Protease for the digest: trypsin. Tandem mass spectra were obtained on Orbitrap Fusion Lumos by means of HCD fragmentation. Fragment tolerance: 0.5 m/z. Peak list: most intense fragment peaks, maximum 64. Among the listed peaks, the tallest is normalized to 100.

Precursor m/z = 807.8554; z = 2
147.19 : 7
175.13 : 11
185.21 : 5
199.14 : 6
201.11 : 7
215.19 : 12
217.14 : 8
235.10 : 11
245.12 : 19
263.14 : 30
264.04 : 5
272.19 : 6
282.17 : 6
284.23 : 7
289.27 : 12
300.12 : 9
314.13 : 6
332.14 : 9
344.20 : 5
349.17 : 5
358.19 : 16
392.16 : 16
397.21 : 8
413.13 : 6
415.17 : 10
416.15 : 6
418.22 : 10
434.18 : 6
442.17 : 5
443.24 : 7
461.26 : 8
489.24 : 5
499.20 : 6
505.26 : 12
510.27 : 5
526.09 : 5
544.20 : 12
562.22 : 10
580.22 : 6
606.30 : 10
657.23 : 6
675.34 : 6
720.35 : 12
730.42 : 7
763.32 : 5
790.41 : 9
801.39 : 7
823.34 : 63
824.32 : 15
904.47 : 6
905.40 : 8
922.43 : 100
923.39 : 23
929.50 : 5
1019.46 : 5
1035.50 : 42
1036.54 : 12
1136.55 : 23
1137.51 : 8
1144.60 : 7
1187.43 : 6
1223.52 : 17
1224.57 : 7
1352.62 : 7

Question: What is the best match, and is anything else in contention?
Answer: FDESTIVCNTSEGGR
Conf.: 99%

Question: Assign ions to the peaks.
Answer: 922.43 is y9; 823.34 is y8; 1035.50 is y10; 263.14 is b2; 1136.55 is y11; 923.39 is y9 M+1; 245.12 is b2-H2O; 1223.52 is y12; 392.16 is b3; 824.32 is y8 M+1; 1036.54 is y10 M+1; 505.26 is y5; 720.35 is y7; 215.19 is y2-NH3; 289.27 is y3; 235.10 is a2; 175.13 is y1; 562.22 is b5-H2O; 606.30 is y6; 418.22 is y4; 1137.51 is y11 M+1; 461.26 is b4-H2O; 905.40 is y9-NH3; 1352.62 is y13; 1224.57 is y12 M+1; 675.34 is b6-H2O; 904.47 is y9-H2O; 272.19 is y3-NH3; 580.22 is b5

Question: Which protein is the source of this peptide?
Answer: Galectin-2 (Lgals2, Q9CQW5), residues 50 to 64.

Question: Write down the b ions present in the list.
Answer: b2, b3 and b5.

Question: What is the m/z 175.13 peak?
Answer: At m/z 175.13 the ion is y1, which denotes the last residue (R), charge 1+.